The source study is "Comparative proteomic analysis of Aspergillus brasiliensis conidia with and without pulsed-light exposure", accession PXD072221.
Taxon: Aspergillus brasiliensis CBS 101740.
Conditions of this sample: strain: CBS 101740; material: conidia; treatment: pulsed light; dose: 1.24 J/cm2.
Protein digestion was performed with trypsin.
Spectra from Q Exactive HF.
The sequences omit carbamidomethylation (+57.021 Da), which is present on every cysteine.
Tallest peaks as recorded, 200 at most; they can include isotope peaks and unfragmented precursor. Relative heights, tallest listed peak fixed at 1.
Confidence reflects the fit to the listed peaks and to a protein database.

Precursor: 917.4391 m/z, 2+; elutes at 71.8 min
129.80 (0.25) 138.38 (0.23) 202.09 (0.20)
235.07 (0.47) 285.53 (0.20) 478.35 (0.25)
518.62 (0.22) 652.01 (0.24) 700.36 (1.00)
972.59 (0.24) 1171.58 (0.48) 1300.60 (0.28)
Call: SM(+15.99)LWEGSVLDPEEGIR
Confidence in the match: possible, 60%
Neutral mass: 1832.864 Da
Annotated peaks:
700.36	y6
1171.58	y11
235.07	b2